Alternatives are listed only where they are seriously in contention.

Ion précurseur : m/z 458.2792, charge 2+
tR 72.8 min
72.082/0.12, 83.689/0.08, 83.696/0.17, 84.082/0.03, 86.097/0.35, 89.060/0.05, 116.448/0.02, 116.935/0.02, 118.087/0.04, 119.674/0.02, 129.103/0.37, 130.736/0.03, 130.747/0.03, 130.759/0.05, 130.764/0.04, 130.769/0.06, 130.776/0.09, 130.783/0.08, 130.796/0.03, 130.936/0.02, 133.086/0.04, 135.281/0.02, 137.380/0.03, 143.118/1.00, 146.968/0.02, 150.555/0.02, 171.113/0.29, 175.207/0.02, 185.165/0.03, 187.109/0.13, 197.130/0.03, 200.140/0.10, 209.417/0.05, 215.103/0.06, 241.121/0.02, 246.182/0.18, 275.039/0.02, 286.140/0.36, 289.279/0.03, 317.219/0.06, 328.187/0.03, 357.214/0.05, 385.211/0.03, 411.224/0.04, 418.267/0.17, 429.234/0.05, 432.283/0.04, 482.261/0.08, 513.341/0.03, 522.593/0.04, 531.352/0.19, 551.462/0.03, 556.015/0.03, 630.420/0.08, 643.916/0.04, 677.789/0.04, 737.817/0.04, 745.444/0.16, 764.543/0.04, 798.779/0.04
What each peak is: 118.087 = y1 +V; 246.182 = y2 +K; 317.219 = y3 +A; 418.267 = y4 +T; 531.352 = y5 +L; 630.420 = y6 +V; 745.444 = y7 +D; 171.113 = b2 +GL; 286.140 = b3 +D; 385.211 = b4 +V; 513.341 = y5-H2O; 143.118 = a2; 357.214 = a4; 187.109 = DV-CO internal; 200.140 = AK internal; 215.103 = DV internal; 328.187 = LDV internal; 429.234 = DVLT internal; 72.082 = imm. V; 84.082 = imm. K-NH3; 86.097 = imm. L/I
Possible sequences:
1) GLDVLTAKV 99%
Modified residues: none | Bonds covered: 7 of 8 | Protein match: Vinculin (VCL, P18206) | Position in protein: 359-367 | Order not fixed by the main ion series: G1-L2

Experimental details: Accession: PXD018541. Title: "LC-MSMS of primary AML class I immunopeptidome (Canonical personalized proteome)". Derived from Homo sapiens. Enzyme field: none; sample not digested. Spectra from Q Exactive HF.